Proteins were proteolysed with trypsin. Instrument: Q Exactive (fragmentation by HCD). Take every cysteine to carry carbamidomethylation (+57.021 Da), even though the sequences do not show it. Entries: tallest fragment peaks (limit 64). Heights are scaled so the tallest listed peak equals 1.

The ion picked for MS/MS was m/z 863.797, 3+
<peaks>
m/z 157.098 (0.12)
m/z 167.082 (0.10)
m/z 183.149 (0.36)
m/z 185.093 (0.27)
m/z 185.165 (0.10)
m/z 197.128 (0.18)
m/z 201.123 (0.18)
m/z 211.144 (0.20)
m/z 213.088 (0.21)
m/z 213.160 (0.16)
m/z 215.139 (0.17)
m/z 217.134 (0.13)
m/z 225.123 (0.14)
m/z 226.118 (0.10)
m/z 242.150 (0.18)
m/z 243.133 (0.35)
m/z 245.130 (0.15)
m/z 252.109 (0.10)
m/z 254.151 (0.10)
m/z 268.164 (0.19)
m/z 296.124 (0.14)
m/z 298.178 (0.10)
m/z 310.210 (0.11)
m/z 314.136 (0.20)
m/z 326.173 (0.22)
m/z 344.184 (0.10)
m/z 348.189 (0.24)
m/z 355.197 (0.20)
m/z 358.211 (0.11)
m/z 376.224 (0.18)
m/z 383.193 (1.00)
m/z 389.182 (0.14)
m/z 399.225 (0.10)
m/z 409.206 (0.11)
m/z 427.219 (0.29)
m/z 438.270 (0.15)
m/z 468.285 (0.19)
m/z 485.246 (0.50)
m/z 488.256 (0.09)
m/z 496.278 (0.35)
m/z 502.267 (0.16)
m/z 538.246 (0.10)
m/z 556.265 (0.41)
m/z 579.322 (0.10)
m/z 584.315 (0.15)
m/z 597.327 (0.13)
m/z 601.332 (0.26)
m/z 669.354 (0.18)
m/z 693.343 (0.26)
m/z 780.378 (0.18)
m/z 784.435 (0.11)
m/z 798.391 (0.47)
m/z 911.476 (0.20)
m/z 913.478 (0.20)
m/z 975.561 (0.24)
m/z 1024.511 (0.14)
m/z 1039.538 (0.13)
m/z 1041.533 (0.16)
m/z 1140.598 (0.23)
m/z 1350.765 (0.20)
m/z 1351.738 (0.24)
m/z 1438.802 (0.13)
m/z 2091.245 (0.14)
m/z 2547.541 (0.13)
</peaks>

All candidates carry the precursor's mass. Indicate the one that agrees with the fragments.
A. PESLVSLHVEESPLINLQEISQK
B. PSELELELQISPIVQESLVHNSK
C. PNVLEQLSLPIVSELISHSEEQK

Option B. b and y ions that find a matching peak: 2 for A, 15 for B and 1 for C.

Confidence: almost certain
Peaks accounted for:
mz,ion
348.189,y3 +NSK
485.246,y4 +H
584.315,y5 +V
784.435,y7 +SL
913.478,y8 +E
1041.533,y9 +Q
1140.598,y10 +V
185.093,b2 +PS
314.136,b3 +E
427.219,b4 +L
556.265,b5 +E
669.354,b6 +L
798.391,b7 +E
911.476,b8 +L
1039.538,b9 +Q
1024.511,y9-NH3
167.082,b2-H2O
296.124,b3-H2O
409.206,b4-H2O
538.246,b5-H2O
780.378,b7-H2O
157.098,a2
399.225,a4
298.178,internal ISP
438.270,internal PIVQ